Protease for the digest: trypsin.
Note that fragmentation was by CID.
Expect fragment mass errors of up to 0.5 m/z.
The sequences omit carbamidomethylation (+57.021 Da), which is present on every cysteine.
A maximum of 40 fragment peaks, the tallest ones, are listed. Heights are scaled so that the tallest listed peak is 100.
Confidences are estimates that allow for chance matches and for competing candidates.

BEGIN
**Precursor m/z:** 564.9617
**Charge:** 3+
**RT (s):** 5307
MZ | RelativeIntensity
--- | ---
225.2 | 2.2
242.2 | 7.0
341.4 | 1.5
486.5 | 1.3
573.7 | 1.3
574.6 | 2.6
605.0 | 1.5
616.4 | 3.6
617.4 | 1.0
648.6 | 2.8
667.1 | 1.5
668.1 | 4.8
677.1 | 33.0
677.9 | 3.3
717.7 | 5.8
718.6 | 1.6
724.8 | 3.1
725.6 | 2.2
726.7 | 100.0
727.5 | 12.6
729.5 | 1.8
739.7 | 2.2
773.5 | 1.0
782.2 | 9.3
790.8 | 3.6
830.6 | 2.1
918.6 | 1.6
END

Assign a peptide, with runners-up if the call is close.
* LQVGSQSYTIFNAHK (99%)

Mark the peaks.
726.7,y13²⁺
677.1,y12²⁺
782.2,y14-NH3²⁺
242.2,b2
717.7,y13-H2O²⁺
668.1,y12-H2O²⁺
616.4,y5
790.8,y14²⁺
648.6,y11²⁺
225.2,b2-NH3
830.6,y7
729.5,y6
617.4,y5 isotope

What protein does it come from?
Aconitate hydratase (acnA, Q6MIH9, Bdellovibrio bacteriovorus), residues 15 to 29.

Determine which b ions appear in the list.
b2.